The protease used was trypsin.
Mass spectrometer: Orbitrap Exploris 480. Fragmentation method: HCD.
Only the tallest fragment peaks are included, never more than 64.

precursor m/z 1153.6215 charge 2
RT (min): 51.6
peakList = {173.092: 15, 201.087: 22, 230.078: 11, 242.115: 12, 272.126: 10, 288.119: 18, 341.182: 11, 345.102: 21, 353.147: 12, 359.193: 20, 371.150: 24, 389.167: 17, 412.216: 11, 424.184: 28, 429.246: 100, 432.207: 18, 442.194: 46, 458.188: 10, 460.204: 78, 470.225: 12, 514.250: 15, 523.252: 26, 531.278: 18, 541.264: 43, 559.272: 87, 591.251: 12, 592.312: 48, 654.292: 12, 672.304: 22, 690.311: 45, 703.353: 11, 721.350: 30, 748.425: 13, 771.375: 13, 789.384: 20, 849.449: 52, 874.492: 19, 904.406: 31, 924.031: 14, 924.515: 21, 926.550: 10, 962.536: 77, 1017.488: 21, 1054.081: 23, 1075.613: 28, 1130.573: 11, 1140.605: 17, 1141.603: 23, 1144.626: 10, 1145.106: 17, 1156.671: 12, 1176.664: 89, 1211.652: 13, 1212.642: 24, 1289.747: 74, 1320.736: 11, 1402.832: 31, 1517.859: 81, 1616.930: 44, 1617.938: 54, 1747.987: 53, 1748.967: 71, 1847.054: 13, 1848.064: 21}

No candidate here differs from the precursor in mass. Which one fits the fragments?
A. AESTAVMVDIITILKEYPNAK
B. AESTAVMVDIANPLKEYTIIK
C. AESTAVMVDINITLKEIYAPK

Select A (AESTAVMVDIITILKEYPNAK). Count of matched b and y ions: 25 for A, 17 for B and 17 for C.

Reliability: confident
Assigned peaks: a2 at 173.092, b2 at 201.087, b3 at 288.119, internal-STAV at 359.193, b4-H2O at 371.150, b4 at 389.167, y4-NH3 at 412.216, y4 at 429.246, a5 at 432.207, b5-H2O at 442.194, b5 at 460.204, a6 at 531.278, b6-H2O at 541.264, b6 at 559.272, y5 at 592.312, b7-H2O at 672.304, b7 at 690.311, y6-H2O at 703.353, y6 at 721.350, b8-H2O at 771.375, b8 at 789.384, y7 at 849.449, y15²⁺ at 874.492, b9 at 904.406, y16²⁺ at 924.031, y8 at 962.536, b10 at 1017.488, y9 at 1075.613, b11 at 1130.573, precursor-H2O²⁺ at 1144.626, precursor-NH3²⁺ at 1145.106, y10 at 1176.664, y11 at 1289.747, y12 at 1402.832, y13 at 1517.859, y14 at 1616.930, y14 isotope at 1617.938, y15 at 1747.987, y16 at 1847.054, y16 isotope at 1848.064